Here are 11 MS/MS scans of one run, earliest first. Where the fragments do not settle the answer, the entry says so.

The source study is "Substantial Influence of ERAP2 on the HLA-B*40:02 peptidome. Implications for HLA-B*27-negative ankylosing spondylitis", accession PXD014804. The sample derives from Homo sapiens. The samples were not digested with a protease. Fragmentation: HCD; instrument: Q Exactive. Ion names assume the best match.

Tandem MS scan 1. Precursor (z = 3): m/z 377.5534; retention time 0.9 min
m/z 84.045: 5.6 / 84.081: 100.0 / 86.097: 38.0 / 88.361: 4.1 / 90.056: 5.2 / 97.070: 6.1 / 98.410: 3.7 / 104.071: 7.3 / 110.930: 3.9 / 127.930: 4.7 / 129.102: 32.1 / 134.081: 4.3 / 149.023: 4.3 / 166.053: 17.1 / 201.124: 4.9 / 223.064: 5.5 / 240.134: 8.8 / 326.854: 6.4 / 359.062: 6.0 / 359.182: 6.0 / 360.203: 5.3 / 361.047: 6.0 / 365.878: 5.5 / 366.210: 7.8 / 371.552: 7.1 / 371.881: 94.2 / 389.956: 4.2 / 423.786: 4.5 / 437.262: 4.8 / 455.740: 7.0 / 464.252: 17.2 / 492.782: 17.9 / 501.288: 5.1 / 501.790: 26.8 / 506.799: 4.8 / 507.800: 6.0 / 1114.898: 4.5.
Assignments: none
First choice: no reliable match

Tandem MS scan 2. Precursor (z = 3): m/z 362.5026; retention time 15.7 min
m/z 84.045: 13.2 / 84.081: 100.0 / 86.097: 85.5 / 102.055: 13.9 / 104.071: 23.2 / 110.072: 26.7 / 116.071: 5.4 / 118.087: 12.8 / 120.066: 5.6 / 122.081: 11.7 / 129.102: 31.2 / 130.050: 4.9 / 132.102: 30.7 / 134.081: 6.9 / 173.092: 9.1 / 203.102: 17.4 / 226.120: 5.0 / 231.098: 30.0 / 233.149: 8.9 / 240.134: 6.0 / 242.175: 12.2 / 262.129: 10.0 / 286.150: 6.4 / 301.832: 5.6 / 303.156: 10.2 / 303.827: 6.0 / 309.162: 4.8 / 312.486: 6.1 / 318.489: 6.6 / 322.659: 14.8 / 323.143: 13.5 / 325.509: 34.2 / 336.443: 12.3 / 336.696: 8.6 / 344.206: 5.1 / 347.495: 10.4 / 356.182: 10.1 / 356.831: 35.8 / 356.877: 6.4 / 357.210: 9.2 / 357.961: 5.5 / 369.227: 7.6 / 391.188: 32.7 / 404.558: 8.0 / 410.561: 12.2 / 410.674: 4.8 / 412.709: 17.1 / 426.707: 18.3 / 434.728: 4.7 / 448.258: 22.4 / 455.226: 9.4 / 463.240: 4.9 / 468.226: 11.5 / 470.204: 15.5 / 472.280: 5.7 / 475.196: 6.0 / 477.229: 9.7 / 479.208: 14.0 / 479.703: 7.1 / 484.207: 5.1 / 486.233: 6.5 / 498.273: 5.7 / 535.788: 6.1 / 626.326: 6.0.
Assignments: none
First choice: no confident match

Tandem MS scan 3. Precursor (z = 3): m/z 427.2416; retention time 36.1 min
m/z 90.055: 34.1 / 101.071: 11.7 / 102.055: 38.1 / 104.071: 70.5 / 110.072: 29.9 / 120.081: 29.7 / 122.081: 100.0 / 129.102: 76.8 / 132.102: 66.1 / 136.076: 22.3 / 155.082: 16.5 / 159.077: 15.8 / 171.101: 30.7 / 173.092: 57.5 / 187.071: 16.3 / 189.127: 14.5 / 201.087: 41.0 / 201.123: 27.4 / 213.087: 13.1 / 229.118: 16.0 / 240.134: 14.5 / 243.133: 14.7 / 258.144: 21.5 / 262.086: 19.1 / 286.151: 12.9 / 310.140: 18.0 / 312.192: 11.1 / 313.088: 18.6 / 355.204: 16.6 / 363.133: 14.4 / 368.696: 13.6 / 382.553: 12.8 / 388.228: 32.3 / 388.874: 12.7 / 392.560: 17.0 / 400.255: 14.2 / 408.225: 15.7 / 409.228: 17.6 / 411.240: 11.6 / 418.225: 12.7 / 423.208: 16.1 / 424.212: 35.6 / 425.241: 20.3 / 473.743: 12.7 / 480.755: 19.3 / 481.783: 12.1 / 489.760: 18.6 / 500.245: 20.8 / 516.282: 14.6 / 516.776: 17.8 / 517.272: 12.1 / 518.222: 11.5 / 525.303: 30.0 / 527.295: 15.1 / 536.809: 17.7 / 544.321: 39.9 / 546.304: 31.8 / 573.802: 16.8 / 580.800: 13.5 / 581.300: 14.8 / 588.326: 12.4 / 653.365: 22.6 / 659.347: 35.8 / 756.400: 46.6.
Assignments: y1 (90.055), y2 (189.127), b2 (286.151), b3 (423.208), b6^2 (368.696), b7^2 (425.241), b8^2 (481.783), b9^2 (546.304), imm E (102.055), imm H (110.072)
First choice: REHANKLIEVA (90%)

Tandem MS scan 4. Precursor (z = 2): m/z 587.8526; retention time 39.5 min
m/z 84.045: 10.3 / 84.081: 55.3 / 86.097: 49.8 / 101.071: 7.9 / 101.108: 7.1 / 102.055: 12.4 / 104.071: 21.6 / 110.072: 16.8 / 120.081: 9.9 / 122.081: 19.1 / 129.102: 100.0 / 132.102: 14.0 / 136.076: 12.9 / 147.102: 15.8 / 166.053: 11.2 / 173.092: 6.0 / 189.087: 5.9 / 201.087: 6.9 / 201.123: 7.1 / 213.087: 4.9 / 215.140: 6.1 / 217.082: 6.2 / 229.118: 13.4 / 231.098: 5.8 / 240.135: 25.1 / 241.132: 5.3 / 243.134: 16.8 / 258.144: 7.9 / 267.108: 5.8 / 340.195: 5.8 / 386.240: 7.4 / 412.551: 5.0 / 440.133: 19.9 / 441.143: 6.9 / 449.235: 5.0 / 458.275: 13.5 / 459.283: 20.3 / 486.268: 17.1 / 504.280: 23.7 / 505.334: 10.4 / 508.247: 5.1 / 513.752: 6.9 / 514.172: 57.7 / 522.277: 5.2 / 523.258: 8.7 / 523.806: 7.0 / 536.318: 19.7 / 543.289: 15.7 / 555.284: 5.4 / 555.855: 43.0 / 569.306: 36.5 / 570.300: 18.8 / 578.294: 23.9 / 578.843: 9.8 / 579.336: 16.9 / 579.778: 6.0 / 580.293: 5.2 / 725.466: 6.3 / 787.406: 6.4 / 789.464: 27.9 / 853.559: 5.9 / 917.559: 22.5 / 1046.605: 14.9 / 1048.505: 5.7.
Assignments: y1 (166.053), y7 (789.464), y8 (917.559), y8^2 (459.283), y9 (1046.605), y9^2 (523.806), b2 (258.144), b3 (386.240), b9^2 (505.334), y2-CH4SO (215.140), y7-CH4SO (725.466), y8-CH4SO (853.559), b2-H2O (240.135), a1 (101.108), precursor-CH4SO^2 (555.855), precursor-H2O^2 (578.843), precursor-NH3^2 (579.336), imm E-H2O (84.045), imm K-NH3 (84.081), imm L/I (86.097), imm E (102.055)
First choice: KEKGAIRLLM(+15.99) (90%)

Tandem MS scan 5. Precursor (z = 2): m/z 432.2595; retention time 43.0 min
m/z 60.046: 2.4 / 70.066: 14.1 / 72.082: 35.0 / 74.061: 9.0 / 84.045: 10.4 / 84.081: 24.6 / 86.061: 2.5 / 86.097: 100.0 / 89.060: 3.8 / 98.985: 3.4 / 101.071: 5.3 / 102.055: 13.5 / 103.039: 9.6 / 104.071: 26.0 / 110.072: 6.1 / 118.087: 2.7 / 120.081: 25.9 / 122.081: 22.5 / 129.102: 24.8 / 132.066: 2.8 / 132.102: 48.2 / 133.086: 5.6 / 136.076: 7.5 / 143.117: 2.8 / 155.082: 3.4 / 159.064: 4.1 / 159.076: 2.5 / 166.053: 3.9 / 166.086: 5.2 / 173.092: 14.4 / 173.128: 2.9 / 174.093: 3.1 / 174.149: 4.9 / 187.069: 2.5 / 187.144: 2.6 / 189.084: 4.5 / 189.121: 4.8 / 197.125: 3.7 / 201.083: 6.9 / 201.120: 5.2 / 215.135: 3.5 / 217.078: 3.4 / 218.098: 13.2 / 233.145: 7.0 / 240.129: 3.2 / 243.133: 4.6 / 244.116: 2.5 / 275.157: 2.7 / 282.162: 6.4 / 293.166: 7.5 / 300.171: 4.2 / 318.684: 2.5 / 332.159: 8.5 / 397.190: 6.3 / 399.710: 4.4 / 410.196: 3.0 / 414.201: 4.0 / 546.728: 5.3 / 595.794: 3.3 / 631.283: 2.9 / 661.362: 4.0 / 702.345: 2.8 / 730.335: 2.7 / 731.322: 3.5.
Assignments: none
First choice: not identified

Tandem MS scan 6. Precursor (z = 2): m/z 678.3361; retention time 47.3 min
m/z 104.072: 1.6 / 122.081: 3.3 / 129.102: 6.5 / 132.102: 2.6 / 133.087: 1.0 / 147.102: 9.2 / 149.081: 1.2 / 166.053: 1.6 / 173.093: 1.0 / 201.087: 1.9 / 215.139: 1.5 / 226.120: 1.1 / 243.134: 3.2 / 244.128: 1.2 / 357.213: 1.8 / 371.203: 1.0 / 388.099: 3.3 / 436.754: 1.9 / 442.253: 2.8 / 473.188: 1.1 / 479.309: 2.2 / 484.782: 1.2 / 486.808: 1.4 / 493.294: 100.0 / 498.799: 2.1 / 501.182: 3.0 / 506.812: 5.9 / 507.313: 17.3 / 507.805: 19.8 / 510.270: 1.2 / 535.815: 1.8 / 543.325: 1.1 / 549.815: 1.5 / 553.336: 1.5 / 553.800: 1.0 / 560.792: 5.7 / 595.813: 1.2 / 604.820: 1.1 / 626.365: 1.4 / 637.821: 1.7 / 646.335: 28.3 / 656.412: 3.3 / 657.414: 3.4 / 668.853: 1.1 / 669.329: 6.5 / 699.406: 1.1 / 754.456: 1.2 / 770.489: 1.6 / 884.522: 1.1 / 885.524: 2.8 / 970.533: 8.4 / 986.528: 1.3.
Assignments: none
First choice: unknown

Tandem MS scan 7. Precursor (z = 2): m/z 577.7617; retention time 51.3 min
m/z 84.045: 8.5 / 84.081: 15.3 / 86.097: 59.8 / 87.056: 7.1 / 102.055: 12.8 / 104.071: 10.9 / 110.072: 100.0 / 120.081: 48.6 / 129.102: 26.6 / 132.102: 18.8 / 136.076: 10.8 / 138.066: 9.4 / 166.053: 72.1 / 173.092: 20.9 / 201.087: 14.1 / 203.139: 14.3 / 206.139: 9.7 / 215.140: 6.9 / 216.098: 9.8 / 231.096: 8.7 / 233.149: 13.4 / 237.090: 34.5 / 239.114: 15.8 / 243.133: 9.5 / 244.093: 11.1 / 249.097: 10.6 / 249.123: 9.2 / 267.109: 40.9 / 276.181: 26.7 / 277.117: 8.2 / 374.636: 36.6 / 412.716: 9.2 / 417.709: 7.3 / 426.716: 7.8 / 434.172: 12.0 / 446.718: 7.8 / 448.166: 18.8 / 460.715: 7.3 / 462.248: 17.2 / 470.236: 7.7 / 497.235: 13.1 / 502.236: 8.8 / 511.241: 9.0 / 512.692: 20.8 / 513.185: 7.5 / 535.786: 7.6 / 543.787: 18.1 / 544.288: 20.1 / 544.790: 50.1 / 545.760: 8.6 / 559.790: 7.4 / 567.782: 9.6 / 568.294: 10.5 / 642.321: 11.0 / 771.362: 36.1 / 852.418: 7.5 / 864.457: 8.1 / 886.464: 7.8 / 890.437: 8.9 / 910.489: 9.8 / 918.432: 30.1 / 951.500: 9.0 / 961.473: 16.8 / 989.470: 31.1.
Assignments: y1 (166.053), y2 (237.090), b5 (642.321), b6 (771.362), b7 (918.432), b8 (989.470), y2-CH4SO (173.092), a7 (890.437), a8 (961.473), precursor-CH4SO^2 (545.760), imm E-H2O (84.045), imm L/I (86.097), imm N (87.056), imm E (102.055), imm F (120.081)
First choice: RENIEEFAM(+15.99) (70%)

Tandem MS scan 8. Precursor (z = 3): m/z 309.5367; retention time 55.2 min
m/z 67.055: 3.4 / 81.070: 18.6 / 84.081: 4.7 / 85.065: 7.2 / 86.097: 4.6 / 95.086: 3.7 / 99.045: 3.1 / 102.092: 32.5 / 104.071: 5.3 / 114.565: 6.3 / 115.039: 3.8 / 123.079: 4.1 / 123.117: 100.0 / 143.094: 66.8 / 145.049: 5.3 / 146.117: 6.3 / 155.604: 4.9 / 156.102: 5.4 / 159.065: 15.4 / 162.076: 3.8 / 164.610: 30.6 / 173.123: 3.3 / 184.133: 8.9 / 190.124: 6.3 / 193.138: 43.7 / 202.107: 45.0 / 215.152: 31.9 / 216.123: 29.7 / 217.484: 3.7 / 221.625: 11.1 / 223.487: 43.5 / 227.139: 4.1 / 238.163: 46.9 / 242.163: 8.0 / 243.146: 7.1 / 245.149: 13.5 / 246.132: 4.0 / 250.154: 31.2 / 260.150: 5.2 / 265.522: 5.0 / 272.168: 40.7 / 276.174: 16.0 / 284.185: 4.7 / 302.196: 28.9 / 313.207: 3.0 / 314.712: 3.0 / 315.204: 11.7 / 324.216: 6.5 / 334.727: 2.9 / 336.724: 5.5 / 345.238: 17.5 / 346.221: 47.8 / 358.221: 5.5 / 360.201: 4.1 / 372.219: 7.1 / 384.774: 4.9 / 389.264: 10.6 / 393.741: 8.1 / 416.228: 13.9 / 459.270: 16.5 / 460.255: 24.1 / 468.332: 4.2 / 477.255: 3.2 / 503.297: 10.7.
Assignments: none
First choice: unidentified

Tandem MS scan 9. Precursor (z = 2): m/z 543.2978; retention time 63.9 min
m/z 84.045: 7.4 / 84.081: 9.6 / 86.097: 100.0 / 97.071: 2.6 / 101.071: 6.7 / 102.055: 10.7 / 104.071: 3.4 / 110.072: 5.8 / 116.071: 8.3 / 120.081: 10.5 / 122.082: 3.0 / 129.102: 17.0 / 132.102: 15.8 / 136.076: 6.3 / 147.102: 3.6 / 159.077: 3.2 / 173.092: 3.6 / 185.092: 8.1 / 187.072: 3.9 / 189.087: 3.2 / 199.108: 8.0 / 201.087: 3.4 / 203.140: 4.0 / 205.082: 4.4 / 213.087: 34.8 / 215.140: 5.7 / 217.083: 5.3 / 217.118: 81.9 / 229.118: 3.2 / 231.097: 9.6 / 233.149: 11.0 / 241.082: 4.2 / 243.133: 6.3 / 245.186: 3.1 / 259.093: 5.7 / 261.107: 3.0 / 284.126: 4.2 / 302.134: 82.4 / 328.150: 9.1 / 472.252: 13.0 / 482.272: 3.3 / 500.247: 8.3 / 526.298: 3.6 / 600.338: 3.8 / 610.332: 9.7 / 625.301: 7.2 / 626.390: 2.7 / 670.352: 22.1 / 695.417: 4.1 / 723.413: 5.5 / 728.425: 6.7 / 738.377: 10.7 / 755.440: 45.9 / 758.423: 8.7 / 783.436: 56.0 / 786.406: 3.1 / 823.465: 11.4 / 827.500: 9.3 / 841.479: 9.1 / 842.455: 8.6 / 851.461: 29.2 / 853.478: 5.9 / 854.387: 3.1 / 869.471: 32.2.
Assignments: y2 (217.118), y6 (728.425), y7 (827.500), b2 (259.093), b7 (869.471), y2-H2O (199.108), b2-H2O (241.082), b5-H2O (625.301), b6-H2O (738.377), b7-H2O (851.461), a1 (102.055), a2 (231.097), a7 (841.479), imm E-H2O (84.045), imm L/I (86.097)
First choice: EEVERLLPT (60%)

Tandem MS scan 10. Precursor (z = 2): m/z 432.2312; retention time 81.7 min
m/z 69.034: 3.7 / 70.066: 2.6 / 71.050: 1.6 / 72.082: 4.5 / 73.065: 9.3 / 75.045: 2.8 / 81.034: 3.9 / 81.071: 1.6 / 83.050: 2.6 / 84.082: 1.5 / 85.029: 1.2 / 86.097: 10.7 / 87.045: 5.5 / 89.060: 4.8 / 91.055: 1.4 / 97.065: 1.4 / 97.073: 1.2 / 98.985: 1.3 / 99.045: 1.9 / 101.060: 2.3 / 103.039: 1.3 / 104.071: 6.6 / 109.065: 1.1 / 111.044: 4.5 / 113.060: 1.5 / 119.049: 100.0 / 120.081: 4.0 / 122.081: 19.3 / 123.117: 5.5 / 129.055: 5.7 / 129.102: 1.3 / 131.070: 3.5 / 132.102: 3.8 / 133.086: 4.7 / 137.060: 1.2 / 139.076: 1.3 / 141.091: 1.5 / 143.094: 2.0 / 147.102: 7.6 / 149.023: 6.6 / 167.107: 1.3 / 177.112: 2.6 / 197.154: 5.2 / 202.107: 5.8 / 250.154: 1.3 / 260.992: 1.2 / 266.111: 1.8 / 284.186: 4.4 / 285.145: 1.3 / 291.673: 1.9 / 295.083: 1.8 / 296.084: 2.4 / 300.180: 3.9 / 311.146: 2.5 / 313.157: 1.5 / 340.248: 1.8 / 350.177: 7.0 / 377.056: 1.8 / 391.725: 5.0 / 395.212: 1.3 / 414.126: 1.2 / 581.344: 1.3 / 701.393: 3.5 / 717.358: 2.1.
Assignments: none
First choice: not identified

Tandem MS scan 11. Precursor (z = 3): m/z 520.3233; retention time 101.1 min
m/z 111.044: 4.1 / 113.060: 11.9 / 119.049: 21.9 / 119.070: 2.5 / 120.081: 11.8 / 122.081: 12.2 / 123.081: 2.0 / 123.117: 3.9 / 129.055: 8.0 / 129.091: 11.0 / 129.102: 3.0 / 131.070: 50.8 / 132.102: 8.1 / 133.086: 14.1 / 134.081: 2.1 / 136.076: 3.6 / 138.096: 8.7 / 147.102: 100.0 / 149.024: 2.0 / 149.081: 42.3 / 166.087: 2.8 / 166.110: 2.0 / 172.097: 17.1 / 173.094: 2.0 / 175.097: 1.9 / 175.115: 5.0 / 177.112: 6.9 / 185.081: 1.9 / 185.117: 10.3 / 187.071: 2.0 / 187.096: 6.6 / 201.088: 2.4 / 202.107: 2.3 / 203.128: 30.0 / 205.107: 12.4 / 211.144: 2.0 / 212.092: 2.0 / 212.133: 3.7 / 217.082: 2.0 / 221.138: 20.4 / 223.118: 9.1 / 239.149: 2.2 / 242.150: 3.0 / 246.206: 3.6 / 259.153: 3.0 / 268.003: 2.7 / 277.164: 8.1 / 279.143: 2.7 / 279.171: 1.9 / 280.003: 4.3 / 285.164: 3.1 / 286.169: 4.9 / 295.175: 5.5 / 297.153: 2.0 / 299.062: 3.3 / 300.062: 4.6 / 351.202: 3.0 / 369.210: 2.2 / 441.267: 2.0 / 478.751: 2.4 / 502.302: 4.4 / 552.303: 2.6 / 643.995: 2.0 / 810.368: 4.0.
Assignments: none
First choice: no confident match